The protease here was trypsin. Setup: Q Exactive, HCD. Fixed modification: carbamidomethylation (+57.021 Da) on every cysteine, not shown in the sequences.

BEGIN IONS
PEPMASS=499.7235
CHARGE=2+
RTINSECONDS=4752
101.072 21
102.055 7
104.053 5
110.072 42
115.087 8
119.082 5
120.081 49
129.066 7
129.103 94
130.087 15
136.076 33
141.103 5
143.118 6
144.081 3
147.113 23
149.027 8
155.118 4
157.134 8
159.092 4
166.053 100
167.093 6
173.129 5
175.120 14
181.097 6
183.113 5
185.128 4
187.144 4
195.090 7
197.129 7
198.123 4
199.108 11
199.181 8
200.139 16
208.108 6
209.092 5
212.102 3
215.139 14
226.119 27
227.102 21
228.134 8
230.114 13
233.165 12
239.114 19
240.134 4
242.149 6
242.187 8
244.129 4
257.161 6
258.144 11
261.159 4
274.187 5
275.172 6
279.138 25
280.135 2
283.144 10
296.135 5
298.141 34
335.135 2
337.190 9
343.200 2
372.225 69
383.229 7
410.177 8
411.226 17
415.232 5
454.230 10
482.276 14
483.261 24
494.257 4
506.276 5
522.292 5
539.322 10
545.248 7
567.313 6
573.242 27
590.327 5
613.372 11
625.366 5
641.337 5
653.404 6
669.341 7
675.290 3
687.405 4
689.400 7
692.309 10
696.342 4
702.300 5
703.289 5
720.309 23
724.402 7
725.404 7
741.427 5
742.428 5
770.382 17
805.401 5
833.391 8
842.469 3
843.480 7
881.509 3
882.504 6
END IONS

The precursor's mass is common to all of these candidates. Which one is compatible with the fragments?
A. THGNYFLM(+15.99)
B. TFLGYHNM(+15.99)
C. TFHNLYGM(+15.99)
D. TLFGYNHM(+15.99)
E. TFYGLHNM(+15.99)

Best fit: A
b and y ions matched in the spectrum: 8 for A, 2 for B, 2 for C, 4 for D and 2 for E.

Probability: 0.99
Assignments: 102.055 (y1-CH4SO), 104.053 (immonium M), 110.072 (immonium H), 120.081 (immonium F), 136.076 (immonium Y), 166.053 (y1), 215.139 (y2-CH4SO), 239.114 (b2), 279.138 (y2), 296.135 (b3), 335.135 (int GNY), 410.177 (b4), 545.248 (a5), 573.242 (b5), 702.300 (b6-H2O), 703.289 (b6-NH3), 720.309 (b6), 805.401 (a7), 833.391 (b7)